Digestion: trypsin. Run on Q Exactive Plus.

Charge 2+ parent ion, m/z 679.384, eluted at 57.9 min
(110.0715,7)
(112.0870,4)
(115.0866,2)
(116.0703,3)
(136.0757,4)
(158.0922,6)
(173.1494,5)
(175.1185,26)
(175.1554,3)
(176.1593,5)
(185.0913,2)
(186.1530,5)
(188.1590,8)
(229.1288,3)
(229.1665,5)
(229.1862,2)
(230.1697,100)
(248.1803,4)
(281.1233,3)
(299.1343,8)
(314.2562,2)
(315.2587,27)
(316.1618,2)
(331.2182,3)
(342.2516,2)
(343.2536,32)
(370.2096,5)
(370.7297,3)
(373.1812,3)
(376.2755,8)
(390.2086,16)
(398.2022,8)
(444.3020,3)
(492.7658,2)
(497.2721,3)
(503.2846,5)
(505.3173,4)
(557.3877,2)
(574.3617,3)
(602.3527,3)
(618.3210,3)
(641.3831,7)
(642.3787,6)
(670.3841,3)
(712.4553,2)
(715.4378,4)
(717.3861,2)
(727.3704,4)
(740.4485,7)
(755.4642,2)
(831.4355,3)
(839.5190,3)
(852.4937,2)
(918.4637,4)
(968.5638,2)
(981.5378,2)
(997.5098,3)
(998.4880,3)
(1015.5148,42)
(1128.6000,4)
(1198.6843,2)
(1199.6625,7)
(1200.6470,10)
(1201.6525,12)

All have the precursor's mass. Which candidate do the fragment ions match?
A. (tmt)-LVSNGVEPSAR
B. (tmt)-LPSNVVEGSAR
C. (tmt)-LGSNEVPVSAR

Option B.

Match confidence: high
Matched peaks:
immonium R-NH3	112.0870
y1-NH3+	158.0922
y1+	175.1185
int PS	185.0913
y2-NH3+	229.1288
intact tag	230.1697
int PSN-H2O	281.1233
int PSN	299.1343
a1+	315.2587
y3-NH3+	316.1618
b1+	343.2536
y4-NH3+	373.1812
y4+	390.2086
int PSNV	398.2022
int PSNVV	497.2721
y6+	618.3210
b4+	641.3831
parent-H2O++	670.3841
a5+	712.4553
y7+	717.3861
b5+	740.4485
y8+	831.4355
b6+	839.5190
y9+	918.4637
b7+	968.5638
y10-H2O+	997.5098
y10-NH3+	998.4880
y10+	1015.5148
Probably mixed in: (tmt)-LC(cam)VLHEK(tmt), charge 2, m/z 678.91; its peaks: y1+ 376.2755, b2+ 503.2846, y2+ 505.3173, b3+ 602.3527, y3+ 642.3787, b4+ 715.4378, y4+ 755.4642, b5+ 852.4937, b6+ 981.5378